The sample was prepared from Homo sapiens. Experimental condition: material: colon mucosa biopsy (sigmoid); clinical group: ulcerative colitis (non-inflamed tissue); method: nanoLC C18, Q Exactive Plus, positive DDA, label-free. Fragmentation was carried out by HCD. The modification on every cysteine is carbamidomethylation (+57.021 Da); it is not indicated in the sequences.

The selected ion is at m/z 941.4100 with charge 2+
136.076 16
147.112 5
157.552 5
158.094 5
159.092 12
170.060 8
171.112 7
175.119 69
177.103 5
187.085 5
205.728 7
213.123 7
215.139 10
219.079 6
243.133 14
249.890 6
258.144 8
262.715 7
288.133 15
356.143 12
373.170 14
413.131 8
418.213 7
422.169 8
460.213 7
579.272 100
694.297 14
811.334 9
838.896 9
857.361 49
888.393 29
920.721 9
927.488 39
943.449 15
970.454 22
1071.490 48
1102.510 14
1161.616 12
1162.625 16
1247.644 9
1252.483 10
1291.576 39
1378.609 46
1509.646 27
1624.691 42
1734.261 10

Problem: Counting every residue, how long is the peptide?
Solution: 16 amino acid residues.

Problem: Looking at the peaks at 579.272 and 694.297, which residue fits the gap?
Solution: The two peaks differ by 115.025; this matches aspartate (D), residue mass 115.027.

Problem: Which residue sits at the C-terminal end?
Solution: The residue is arginine (R).

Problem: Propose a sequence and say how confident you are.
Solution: KEDMSGYTIYDTSTDR
Match confidence: 0.99

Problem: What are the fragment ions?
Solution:
136.076 → immonium Y
158.094 → y1-NH3
175.119 → y1
215.139 → TI internal
219.079 → MS internal
258.144 → b2
356.143 → b3-NH3
373.170 → b3
460.213 → y4-H2O
579.272 → y5
694.297 → y6
811.334 → b7
857.361 → y7
1071.490 → y9
1291.576 → y11
1378.609 → y12
1509.646 → y13

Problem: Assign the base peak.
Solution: It is y5 at m/z 579.272: the last 5 residues (TSTDR), charge 1+.

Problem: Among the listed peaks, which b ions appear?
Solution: b2, b3 and b7.

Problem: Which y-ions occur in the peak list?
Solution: y1, y5, y6, y7, y9, y11, y12 and y13.